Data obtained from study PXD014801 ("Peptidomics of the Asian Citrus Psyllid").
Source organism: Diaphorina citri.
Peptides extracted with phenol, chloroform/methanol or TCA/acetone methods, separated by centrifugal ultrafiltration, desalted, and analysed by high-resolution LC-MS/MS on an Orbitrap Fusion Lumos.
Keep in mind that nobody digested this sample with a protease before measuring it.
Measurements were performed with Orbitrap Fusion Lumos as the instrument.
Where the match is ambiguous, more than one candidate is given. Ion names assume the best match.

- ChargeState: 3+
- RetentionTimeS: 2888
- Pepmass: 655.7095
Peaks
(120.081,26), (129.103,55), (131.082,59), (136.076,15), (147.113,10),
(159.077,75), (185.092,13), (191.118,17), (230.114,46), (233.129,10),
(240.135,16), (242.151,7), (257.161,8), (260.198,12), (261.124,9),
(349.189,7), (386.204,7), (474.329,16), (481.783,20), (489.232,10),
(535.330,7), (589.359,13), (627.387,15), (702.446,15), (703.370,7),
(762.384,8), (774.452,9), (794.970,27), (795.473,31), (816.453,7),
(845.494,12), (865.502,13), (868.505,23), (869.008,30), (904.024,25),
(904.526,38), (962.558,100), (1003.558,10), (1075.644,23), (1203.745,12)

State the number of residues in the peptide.
Residues: 18.

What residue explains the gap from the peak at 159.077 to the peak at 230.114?
For a gap of 71.037, the match is alanine (A), with residue mass 71.037.

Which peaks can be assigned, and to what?
y1 = 147.113, y2 = 260.198, y4 = 474.329, y5 = 589.359, y6 = 702.446, y7 = 865.502, y8 = 962.558, y8²⁺ = 481.783, y9 = 1075.644, y10 = 1203.745, y14²⁺ = 794.970, y15²⁺ = 868.505, y16²⁺ = 904.024, b2 = 159.077, b3 = 230.114, b8 = 762.384, b10 = 1003.558, y1-H2O = 129.103, a2 = 131.082, int PY-CO = 233.129, int LQ = 242.151, int QK = 257.161, int PY = 261.124, int GSLQ = 386.204, int PYID = 489.232, int PYIDTL = 703.370, F immonium = 120.081, Y immonium = 136.076, y14²⁺ M+1 = 795.473, y15²⁺ M+1 = 869.008, y16²⁺ M+1 = 904.526

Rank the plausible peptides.
SAAFGSLQKLPYIDTLLK
Estimated probability: 99%

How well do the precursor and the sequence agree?
Computed m/z 655.7067, giving +4.3 ppm error.

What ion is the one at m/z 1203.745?
The ion at m/z 1203.745 is y10, corresponding to the last 10 residues (KLPYIDTLLK), charge 1+.

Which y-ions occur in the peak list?
y1, y2, y4, y5, y6, y7, y8, y9, y10, y14, y15 and y16.